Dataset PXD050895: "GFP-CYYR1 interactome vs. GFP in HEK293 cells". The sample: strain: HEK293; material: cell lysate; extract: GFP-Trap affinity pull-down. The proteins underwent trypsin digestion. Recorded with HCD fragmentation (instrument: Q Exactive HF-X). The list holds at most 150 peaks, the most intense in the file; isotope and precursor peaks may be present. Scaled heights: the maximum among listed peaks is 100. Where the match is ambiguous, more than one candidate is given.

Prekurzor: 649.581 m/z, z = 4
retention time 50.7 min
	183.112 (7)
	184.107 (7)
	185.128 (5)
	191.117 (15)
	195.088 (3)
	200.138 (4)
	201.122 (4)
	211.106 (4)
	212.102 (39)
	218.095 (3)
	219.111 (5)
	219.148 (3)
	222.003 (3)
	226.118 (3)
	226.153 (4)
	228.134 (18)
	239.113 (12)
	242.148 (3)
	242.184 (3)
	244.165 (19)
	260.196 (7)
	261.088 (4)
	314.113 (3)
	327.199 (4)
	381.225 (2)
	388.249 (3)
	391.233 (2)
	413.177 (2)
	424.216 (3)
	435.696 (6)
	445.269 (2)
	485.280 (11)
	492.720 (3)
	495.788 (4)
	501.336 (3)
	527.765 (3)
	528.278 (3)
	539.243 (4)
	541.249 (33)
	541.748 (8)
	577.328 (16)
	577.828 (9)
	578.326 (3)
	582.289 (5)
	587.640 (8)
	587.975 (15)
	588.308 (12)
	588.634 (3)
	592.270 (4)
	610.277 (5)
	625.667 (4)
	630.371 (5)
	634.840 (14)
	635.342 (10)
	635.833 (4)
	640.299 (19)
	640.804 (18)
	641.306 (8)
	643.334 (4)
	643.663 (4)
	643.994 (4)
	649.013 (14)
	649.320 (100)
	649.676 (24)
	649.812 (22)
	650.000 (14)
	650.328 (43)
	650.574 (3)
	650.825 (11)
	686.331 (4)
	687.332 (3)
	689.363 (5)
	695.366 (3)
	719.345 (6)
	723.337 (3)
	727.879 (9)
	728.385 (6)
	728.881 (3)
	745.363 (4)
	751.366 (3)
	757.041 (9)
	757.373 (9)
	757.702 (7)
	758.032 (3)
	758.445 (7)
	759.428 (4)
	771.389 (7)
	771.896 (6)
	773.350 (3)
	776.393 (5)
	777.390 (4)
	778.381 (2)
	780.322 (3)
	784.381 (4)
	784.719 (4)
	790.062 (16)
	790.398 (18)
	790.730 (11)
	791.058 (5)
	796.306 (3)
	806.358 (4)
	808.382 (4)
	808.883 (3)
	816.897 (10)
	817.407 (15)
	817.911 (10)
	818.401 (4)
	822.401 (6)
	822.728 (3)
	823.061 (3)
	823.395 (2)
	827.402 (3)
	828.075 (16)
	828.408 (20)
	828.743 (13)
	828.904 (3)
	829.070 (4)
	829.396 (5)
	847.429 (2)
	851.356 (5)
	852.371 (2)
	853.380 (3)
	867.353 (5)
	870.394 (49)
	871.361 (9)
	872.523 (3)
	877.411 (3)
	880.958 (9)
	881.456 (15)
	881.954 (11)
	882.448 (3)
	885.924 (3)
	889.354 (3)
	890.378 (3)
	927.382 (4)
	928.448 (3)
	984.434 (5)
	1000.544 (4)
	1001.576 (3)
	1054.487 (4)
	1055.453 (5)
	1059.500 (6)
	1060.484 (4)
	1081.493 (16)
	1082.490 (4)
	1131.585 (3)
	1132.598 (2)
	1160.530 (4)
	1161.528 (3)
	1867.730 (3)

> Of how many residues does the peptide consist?
21 residues long.

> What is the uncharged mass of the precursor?
2594.295 Da, from (m/z − 1.00728) × 4.

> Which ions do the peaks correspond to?
y6 2+ at 381.23, y7 2+ +K at 445.27, y8 2+ +T at 495.79, y9 2+ +Y at 577.33, y10 2+ +D at 634.84, y11 2+ +W at 727.88, y12 2+ +S at 771.39, y14 2+ +ND at 885.92, y17 3+ +RND at 719.35, y18 3+ +I at 757.04, y19 3+ +V at 790.06, y20 3+ +N at 828.08, b2 +LN at 228.13, b3 +V at 327.20, b9 2+ at 527.77, y14-NH3 2+ at 877.41, b2-NH3 at 211.11, a2 at 200.14, y9 2+ isotope at 577.83, y9 2+ 2nd isotope at 578.33, y10 2+ isotope at 635.34, y11 2+ isotope at 728.39, y11 2+ 2nd isotope at 728.88, y18 3+ isotope at 757.37, y18 3+ 2nd isotope at 757.70, y18 3+ 3rd isotope at 758.03, y12 2+ isotope at 771.90, y19 3+ isotope at 790.40, y19 3+ 2nd isotope at 790.73, y19 3+ 3rd isotope at 791.06, y20 3+ isotope at 828.41, y20 3+ 2nd isotope at 828.74, y20 3+ 3rd isotope at 829.07

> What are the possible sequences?
LNVIRNDNDSWDYTKPYLGRR - very high
Another precursor seems to contribute: AFPNPYADYNK [z=2] - b2 at 219.11, y3 at 424.22, y4 at 539.24, y5 at 610.28, y7 at 870.39, y8 at 984.43, y9 at 1081.49